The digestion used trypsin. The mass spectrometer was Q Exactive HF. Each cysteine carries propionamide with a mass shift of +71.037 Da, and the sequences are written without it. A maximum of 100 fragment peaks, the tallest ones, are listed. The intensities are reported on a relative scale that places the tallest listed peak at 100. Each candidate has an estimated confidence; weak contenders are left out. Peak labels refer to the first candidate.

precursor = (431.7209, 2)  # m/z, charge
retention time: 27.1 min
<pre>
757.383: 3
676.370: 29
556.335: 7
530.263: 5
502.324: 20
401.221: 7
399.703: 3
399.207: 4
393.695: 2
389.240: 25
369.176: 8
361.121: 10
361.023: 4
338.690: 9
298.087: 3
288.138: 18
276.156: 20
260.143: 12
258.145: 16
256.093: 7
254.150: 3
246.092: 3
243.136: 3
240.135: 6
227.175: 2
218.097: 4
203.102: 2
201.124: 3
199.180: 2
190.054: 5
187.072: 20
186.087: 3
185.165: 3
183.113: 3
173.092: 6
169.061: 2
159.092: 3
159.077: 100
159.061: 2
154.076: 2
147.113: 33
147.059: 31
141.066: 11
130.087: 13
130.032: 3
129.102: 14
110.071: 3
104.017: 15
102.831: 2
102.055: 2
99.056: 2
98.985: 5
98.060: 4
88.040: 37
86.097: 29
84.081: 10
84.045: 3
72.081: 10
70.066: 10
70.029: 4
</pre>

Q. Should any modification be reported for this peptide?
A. No, none.

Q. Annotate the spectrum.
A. 147.113 -> y1, 276.156 -> y2, 389.240 -> y3, 502.324 -> y4, 676.370 -> y5, 338.690 -> y5 2+, 187.072 -> b2, 361.121 -> b3, 129.102 -> y1-H2O, 130.087 -> y1-NH3, 258.145 -> y2-H2O, 169.061 -> b2-H2O, 88.040 -> a1, 159.077 -> a2, 199.180 -> internal II-CO, 218.097 -> internal AC-CO, 227.175 -> internal II, 243.136 -> internal IE, 246.092 -> internal AC, 260.143 -> internal CI-CO, 288.138 -> internal CI, 401.221 -> internal CII, 530.263 -> internal CIIE, 84.045 -> imm(E-H2O), 84.081 -> imm(K-NH3), 86.097 -> imm(L/I), 102.055 -> imm(E)

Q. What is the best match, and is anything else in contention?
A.
#1 DACIIEK, very strong, 99%

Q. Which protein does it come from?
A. Cytochrome c oxidase copper chaperone COX17 (COX17, A0ABI0P376), residues 59 to 65; it is shared, with other genes numbering 1.

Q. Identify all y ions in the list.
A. y1, y2, y3, y4 and y5.

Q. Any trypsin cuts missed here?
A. The peptide contains none.

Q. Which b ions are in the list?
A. b2 and b3.